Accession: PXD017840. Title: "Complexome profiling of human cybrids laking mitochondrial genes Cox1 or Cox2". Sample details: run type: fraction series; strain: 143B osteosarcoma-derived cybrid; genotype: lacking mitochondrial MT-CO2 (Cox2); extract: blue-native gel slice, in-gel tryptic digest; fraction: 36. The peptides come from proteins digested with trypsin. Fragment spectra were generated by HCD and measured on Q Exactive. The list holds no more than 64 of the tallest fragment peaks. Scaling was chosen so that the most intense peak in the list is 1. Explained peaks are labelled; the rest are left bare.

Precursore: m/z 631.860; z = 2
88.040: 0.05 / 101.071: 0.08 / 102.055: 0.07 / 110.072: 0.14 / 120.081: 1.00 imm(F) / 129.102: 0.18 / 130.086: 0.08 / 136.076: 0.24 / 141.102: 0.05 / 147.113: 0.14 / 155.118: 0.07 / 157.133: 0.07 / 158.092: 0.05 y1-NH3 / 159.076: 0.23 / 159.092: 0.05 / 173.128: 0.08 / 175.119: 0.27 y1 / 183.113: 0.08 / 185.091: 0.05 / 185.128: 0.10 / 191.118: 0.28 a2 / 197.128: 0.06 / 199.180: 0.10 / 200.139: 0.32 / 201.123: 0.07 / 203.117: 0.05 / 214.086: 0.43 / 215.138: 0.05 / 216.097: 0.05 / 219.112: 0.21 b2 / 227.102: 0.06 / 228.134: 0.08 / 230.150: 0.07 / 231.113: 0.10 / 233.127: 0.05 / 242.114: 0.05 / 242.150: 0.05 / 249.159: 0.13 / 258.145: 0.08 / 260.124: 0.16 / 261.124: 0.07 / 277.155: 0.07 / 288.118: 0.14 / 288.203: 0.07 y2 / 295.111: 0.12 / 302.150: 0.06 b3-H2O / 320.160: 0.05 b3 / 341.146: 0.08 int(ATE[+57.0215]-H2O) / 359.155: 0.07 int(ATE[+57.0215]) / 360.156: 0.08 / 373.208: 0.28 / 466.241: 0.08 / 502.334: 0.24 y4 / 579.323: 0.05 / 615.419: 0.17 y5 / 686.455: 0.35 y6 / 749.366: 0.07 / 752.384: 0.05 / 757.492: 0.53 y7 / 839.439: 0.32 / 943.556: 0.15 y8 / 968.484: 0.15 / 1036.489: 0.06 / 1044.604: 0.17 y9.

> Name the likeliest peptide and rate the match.
FATE[+57.0215]AAITILR
Confidence: strong, 90%

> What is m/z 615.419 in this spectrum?
That peak, m/z 615.419, is y5: the last 5 residues (ITILR), charge 1+.